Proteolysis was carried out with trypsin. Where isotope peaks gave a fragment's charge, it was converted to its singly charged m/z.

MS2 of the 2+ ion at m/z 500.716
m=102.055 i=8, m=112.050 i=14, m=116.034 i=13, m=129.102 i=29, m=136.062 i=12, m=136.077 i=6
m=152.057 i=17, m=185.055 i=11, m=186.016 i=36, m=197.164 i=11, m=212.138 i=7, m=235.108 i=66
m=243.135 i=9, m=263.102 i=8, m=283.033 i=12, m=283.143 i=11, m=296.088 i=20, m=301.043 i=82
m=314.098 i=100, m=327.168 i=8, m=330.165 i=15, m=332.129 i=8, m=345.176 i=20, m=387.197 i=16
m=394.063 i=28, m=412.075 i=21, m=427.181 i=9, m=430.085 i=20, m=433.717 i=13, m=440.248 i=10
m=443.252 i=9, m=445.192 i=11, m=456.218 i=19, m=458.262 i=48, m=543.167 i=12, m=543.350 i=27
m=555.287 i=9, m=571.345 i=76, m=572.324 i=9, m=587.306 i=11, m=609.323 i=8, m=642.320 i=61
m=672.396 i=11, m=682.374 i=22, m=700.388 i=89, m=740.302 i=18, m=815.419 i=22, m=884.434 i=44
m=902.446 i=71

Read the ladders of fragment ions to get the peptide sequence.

From precursor m/z 500.716 and charge 2+, the neutral mass comes to 999.417 Da.

y ions, from the C-terminus, starting at water plus a proton (19.018):
y1 186.016: +166.998 = S(+79.97)
y2 301.043: +115.027 = D
y3 430.085: +129.042 = E
y4 543.167: +113.082 = L/I
MH+ - last y ion: 457.26 = unidentified residues

The b-ion series, read from the N-terminus, with a start of 1.007 (one proton):
b ion 345.176: +344.169 = unidentified residues
b ion 458.262: +113.086 = L/I
b ion 571.345: +113.083 = L/I
b ion 700.388: +129.043 = E
b ion 815.419: +115.031 = D
Going from the last b ion to the whole peptide (MH+ minus water): 167.00 = S(+79.97)

Combined: [344.169]LLEDS[+79.9663]. These steps give only the mass of each gap. Any L could be I.

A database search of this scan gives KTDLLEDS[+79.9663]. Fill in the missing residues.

344.169: KTD, 344.170 by calculation
Its calculated mass is 999.416 Da, and the precursor gives 999.417.

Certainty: high, 99%
Ion assignments: {"b6": 700.388, "y2": 301.043, "b5": 571.345, "b4": 458.262, "y1": 186.016, "a5": 543.350, "b7": 815.419, "b6-H2O": 682.374, "y3-H2O": 412.075, "y3": 430.085, "b3": 345.176, "internal TDL": 330.165, "y4": 543.167, "y2-H2O": 283.033, "y4-H3PO4": 445.192, "a6": 672.396, "b4-H2O": 440.248, "internal TDLL": 443.252, "internal LE": 243.135, "b3-H2O": 327.168, "immonium E": 102.055, "b2-H2O": 212.138}